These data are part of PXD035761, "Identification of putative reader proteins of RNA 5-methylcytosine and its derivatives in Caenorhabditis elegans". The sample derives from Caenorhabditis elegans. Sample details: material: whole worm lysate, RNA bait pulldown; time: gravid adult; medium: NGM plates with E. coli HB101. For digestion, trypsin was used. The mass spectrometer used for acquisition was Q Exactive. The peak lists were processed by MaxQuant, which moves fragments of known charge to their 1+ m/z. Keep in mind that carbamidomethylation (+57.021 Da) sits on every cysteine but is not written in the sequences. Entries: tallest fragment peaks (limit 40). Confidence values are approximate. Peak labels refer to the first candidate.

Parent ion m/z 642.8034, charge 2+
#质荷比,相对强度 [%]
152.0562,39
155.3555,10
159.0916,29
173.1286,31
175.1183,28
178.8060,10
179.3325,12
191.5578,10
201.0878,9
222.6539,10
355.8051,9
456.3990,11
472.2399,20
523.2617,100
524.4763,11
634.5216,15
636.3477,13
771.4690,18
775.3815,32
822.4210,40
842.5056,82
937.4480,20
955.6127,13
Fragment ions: immonium W (159.09) | y1 (175.12) | b2 (201.09) | y4 (523.26) | y5 (636.35) | y6 (822.42) | y7 (937.45)
Proposed sequence: EAFDWLAYNR
Chance of being right: 99%
Modifications: none
Calculated mass: 1283.5935 Da
Precursor error: -1.0 ppm
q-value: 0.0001
Protein: SAM domain-containing protein (C32E12.1, P91122)
Neutral mass: 1283.592 Da
Order not shown by the fragments: E1-A2, A7-N9